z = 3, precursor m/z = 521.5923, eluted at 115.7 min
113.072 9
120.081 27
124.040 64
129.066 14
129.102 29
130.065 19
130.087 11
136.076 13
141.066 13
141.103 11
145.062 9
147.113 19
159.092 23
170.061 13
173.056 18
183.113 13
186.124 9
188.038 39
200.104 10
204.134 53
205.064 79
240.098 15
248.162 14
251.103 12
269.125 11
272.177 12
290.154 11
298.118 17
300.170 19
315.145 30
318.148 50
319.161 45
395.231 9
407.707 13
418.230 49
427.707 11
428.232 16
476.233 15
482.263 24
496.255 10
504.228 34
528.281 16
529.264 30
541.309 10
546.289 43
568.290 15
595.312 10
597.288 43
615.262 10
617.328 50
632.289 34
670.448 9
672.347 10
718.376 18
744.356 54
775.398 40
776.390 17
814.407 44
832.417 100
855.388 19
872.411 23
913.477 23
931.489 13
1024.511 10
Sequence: GM[Oxidation]IWQVGGTAQVDGK
P(correct): 99%
Other candidates: none in contention
Mods: oxidation on M2
Elemental formula: C67H107N19O22S
Precursor mass error: -0.5 ppm
Backbone bonds with an ion: 13 of 14
Neutral mass: 1561.755 Da
Peak labels:
113.072 9 ?
120.081 27 ?
124.040 64 ?
129.066 14 ?
129.102 29 y1-H2O
130.065 19 ?
130.087 11 y1-NH3
136.076 13 ?
141.066 13 b2-CH4SO
141.103 11 ?
145.062 9 DG-CO internal
147.113 19 y1
159.092 23 imm(W)
170.061 13 ?
173.056 18 DG internal
183.113 13 ?
186.124 9 y2-H2O
188.038 39 ?
200.104 10 AQ internal
204.134 53 y2
205.064 79 b2
240.098 15 ?
248.162 14 ?
251.103 12 ?
269.125 11 ?
272.177 12 IW-CO internal
290.154 11 a3
298.118 17 ?
300.170 19 IW internal
315.145 30 WQ internal
318.148 50 b3
319.161 45 y3
395.231 9 ?
407.707 13 y9-H2O^2
418.230 49 y4
427.707 11 ?
428.232 16 IWQ internal
476.233 15 a4
482.263 24 ?
496.255 10 ?
504.228 34 b4
528.281 16 y5-H2O
529.264 30 y5-NH3
541.309 10 ?
546.289 43 y5
568.290 15 b5-CH4SO
595.312 10 ?
597.288 43 ?
615.262 10 b5-NH3
617.328 50 y6
632.289 34 b5
670.448 9 ?
672.347 10 ?
718.376 18 y7
744.356 54 ?
775.398 40 y8
776.390 17 ?
814.407 44 y9-H2O
832.417 100 y9
855.388 19 ?
872.411 23 ?
913.477 23 y10-H2O
931.489 13 y10
1024.511 10 ?

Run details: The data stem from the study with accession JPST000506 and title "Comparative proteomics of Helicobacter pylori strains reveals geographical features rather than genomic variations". Conditions of this sample: organism: Helicobacter pylori. The peptides result from digestion with trypsin.